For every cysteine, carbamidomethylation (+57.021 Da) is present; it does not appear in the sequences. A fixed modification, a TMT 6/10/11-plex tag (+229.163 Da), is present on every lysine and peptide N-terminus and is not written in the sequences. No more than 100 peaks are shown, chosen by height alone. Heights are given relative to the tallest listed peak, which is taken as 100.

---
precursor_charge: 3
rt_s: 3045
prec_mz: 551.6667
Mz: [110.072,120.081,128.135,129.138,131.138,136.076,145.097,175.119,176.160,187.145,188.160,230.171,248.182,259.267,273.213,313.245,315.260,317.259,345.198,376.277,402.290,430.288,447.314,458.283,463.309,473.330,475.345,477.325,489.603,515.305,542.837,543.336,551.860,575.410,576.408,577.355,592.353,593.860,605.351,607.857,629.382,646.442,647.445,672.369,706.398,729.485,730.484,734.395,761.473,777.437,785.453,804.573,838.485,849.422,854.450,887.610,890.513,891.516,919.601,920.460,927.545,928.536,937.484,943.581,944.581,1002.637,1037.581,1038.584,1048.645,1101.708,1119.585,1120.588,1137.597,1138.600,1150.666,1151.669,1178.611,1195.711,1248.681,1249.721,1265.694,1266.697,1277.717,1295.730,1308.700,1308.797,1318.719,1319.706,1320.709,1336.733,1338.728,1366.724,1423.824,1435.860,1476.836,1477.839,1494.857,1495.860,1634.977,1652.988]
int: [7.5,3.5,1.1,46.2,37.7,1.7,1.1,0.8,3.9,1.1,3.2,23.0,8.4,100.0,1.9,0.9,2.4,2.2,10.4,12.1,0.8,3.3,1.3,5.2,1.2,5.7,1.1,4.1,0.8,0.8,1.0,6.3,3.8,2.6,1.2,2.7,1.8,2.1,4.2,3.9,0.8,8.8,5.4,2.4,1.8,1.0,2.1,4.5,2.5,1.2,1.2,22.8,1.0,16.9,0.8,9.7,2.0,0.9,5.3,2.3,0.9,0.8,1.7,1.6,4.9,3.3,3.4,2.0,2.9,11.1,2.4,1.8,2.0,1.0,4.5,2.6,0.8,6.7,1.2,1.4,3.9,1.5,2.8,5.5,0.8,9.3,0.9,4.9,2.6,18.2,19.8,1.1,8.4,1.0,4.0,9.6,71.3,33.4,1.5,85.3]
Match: DLFEN[+0.9840]AKK
Confidence: near certain
Could also be: none in contention
Chemical formula: C67[13C]12H128N13[15N]3O21
Monoisotopic mass: 1651.9754 Da
Precursor error: +1.8 ppm
Share of listed intensity explained: 41%
Protein: ATP-dependent zinc metalloprotease FtsH (ftsH, P37476)
Protein positions: 244-251
Order not shown by the fragments: none
Interpreted peaks:
120.081  imm(F)
128.135  tag reporter
129.138  tag reporter
131.138  tag reporter
230.171  cleaved tag
345.198  b(1)
376.277  y(1)
430.288  a(2)
458.283  b(2)
577.355  a(3)
605.351  b(3)
706.398  a(4)
734.395  b(4)
804.573  y(3)
849.422  b(5)
919.601  y(4)
920.460  b(6)
1048.645  y(5)
1195.711  y(6)
1249.721  a(7)
1277.717  b(7)
1308.797  y(7)
1652.988  parent

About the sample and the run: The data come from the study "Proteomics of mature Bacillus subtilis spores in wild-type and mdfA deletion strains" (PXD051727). Sample source (organism): Bacillus subtilis PY79. Sample conditions: strain: PY79; material: mature spores; extract: high pH reversed-phase peptide fraction; fraction: 4. Digestion enzyme: trypsin. Tandem mass spectra were obtained on Orbitrap Fusion.